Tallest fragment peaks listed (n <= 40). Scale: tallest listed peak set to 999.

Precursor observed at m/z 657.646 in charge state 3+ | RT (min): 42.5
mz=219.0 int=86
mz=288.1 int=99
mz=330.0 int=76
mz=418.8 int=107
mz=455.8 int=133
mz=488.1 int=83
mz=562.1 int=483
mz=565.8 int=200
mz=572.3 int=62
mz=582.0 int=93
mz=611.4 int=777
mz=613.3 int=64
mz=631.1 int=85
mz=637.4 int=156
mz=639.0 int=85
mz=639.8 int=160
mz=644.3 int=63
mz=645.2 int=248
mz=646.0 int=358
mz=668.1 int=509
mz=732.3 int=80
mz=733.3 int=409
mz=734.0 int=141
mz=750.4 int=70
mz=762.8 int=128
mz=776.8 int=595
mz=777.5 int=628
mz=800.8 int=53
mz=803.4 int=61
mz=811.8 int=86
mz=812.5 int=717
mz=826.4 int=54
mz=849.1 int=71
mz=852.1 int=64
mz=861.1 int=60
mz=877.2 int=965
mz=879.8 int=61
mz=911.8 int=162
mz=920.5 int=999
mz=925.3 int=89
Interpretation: MSEASMIVPDTDRYTVR
Probability: 99%
Alternative assignments: -
Share of listed intensity explained: 67%; Bonds covered: 10 of 16; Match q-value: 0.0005; From protein: Synaptonemal complex protein 2 (Sycp2, Q9CUU3); Species: Mus musculus; Neutral mass: 1969.916 Da; Residues whose order the peaks leave open: P9-D10, D12-R17
Fragment annotation:
mz=219.0 int=86 (b2)
mz=288.1 int=99 (unknown)
mz=330.0 int=76 (b3-H2O)
mz=418.8 int=107 (unknown)
mz=455.8 int=133 (y7^2+)
mz=488.1 int=83 (b5-H2O)
mz=562.1 int=483 (y9^2+)
mz=565.8 int=200 (unknown)
mz=572.3 int=62 (unknown)
mz=582.0 int=93 (b11^2+)
mz=611.4 int=777 (y10^2+)
mz=613.3 int=64 (unknown)
mz=631.1 int=85 (unknown)
mz=637.4 int=156 (b6)
mz=639.0 int=85 (unknown)
mz=639.8 int=160 (unknown)
mz=644.3 int=63 (unknown)
mz=645.2 int=248 (unknown)
mz=646.0 int=358 (unknown)
mz=668.1 int=509 (y11^2+)
mz=732.3 int=80 (b7-H2O)
mz=733.3 int=409 (y12^2+)
mz=734.0 int=141 (unknown)
mz=750.4 int=70 (b7)
mz=762.8 int=128 (unknown)
mz=776.8 int=595 (y13^2+)
mz=777.5 int=628 (unknown)
mz=800.8 int=53 (unknown)
mz=803.4 int=61 (y14-H2O^2+)
mz=811.8 int=86 (unknown)
mz=812.5 int=717 (y14^2+)
mz=826.4 int=54 (unknown)
mz=849.1 int=71 (unknown)
mz=852.1 int=64 (unknown)
mz=861.1 int=60 (unknown)
mz=877.2 int=965 (y15^2+)
mz=879.8 int=61 (unknown)
mz=911.8 int=162 (unknown)
mz=920.5 int=999 (y16^2+)
mz=925.3 int=89 (unknown)

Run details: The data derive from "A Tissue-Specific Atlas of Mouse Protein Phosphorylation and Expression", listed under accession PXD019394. The sample under study is from Mus musculus. Conditions of this sample: run type: fraction series; material: testis; extract: phosphopeptides, SCX-IMAC enrichment; fraction: 11. Enzyme used for proteolysis: trypsin. Measured on LTQ Orbitrap (CID). Fragment masses are of low resolution, good to about 0.5 m/z.